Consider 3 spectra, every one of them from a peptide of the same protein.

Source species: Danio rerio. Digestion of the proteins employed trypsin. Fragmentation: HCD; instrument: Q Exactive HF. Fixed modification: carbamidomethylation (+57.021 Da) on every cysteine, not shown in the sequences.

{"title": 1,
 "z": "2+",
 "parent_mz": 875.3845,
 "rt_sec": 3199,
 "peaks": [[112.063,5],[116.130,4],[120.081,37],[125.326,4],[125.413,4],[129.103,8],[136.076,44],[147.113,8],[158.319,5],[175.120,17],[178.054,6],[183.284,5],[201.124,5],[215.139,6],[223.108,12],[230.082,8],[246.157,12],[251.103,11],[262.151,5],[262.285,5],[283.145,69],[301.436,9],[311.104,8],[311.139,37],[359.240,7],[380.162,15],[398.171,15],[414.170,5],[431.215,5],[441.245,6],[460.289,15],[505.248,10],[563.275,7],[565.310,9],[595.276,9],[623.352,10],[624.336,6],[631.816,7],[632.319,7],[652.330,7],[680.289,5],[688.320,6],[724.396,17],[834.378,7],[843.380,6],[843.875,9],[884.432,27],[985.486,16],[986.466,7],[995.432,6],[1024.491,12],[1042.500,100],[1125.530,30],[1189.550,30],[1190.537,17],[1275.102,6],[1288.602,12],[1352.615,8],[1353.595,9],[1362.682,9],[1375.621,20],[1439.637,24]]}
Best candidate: FYSYM(ox)GTCTYTLAR
Confidence: 99%
Other possibilities: none close
Assigned peaks: 120.081 (F immonium) | 136.076 (Y immonium) | 175.120 (y1) | 215.139 (internal TL) | 223.108 (internal YS-CO) | 246.157 (y2) | 251.103 (internal YS) | 283.145 (a2) | 311.104 (internal YM(ox)) | 311.139 (b2) | 359.240 (y3) | 380.162 (b3-H2O) | 398.171 (b3) | 414.170 (internal YSY) | 460.289 (y4) | 563.275 (y10-CH4SO²⁺) | 595.276 (y10²⁺) | 623.352 (y5) | 724.396 (y6) | 884.432 (y7) | 985.486 (y8) | 1024.491 (y9-H2O) | 1042.500 (y9) | 1189.550 (y10) | 1288.602 (y11-CH4SO) | 1352.615 (y11) | 1439.637 (y12)

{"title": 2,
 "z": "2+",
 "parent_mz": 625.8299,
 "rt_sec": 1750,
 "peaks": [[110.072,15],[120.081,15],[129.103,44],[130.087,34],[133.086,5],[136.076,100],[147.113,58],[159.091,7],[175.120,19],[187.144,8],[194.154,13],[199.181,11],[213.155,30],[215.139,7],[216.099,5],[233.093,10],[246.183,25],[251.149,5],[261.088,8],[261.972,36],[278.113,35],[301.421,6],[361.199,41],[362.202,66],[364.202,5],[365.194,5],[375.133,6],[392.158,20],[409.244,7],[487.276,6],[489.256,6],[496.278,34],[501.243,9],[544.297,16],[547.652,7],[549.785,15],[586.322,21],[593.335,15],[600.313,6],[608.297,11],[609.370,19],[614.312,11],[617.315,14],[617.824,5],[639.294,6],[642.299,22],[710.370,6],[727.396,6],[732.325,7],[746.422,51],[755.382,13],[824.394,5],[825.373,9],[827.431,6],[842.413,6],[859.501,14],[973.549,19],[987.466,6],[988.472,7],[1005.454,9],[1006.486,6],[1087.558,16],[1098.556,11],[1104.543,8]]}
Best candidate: YNNLHISYVK
Confidence: 99%
Other possibilities: none close
Assigned peaks: 110.072 (H immonium) | 129.103 (y1-H2O) | 130.087 (y1-NH3) | 136.076 (Y immonium) | 147.113 (y1) | 246.183 (y2) | 251.149 (internal LH) | 261.088 (b2-NH3) | 278.113 (b2) | 365.194 (y6-NH3²⁺) | 375.133 (b3-NH3) | 392.158 (b3) | 409.244 (y3) | 487.276 (y8²⁺) | 496.278 (y4) | 501.243 (internal HISY) | 544.297 (y9²⁺) | 609.370 (y5) | 617.315 (p-NH3²⁺) | 642.299 (b5) | 746.422 (y6) | 755.382 (b6) | 824.394 (b7-H2O) | 825.373 (b7-NH3) | 842.413 (b7) | 859.501 (y7) | 973.549 (y8) | 987.466 (b8-H2O) | 988.472 (b8-H2O M+1) | 1104.543 (b9)

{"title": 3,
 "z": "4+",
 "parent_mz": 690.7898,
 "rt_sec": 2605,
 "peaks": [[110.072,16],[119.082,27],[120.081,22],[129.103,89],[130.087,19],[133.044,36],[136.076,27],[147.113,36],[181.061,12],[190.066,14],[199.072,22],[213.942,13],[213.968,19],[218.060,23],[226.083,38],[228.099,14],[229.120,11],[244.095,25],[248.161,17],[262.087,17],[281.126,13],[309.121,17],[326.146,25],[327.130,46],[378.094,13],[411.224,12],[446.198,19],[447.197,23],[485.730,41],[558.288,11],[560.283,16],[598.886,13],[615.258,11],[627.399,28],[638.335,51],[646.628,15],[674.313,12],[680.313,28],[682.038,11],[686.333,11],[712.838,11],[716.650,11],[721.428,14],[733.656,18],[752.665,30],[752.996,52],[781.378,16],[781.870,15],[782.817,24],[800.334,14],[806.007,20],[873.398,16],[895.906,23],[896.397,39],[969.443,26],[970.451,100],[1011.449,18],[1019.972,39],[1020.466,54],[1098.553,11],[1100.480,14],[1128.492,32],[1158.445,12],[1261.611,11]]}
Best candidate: ENTCGCTFNDHYYKPGEEFYTK
Confidence: 99%
Other possibilities: none close
Assigned peaks: 110.072 (H immonium) | 120.081 (F immonium) | 129.103 (y1-H2O) | 130.087 (y1-NH3) | 133.044 (C(cam) immonium) | 136.076 (Y immonium) | 147.113 (y1) | 190.066 (internal CG-CO) | 218.060 (internal CG) | 226.083 (b2-H2O) | 244.095 (b2) | 248.161 (y2) | 262.087 (internal TC) | 327.130 (b3-H2O) | 378.094 (internal CGC) | 411.224 (y3) | 485.730 (y8²⁺) | 558.288 (y4) | 646.628 (y15³⁺) | 680.313 (y16³⁺) | 712.838 (y11²⁺) | 733.656 (y17³⁺) | 752.665 (y18³⁺) | 752.996 (y18³⁺ M+1) | 781.378 (y12²⁺) | 806.007 (y19³⁺) | 873.398 (y7) | 895.906 (y14²⁺) | 969.443 (y15²⁺) | 970.451 (y8) | 1011.449 (y16-NH3²⁺) | 1019.972 (y16²⁺) | 1020.466 (y16²⁺ M+1) | 1098.553 (y9) | 1128.492 (y18²⁺) | 1261.611 (y10)

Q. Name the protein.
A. Zonadhesin, like isoform X1 (zanl, A0AC58FX22).